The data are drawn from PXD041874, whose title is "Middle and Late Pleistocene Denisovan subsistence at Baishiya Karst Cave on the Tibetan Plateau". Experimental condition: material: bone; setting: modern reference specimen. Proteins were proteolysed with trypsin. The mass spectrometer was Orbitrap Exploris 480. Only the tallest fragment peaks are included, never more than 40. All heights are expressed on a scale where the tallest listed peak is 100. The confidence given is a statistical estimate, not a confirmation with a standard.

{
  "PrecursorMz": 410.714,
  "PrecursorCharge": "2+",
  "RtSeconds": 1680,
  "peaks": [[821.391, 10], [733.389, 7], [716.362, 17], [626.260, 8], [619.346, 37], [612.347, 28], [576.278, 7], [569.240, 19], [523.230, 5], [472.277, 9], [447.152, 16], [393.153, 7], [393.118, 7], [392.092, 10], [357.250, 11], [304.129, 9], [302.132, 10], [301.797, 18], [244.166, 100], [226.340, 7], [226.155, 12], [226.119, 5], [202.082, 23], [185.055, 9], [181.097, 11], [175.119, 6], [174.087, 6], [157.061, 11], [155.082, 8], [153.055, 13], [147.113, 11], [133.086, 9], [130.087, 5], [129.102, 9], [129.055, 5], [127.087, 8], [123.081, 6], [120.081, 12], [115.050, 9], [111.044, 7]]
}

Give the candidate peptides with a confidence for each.
* SNFDIPK [almost certain, 99%]

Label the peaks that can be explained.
{"imm. F": 120.081, "y1-H2O+": 129.102, "y1-NH3+": 130.087, "y1+": 147.113, "a2+": 174.087, "b2-NH3+": 185.055, "b2+": 202.082, "y2-H2O+": 226.155, "y2+": 244.166, "y3+": 357.250, "b4-NH3+": 447.152, "y4+": 472.277, "y5+": 619.346, "y6-NH3+": 716.362, "y6+": 733.389}

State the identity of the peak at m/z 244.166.
The ion at m/z 244.166 is y2+, corresponding to the last 2 residues (PK), charge 1+.

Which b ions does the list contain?
b2.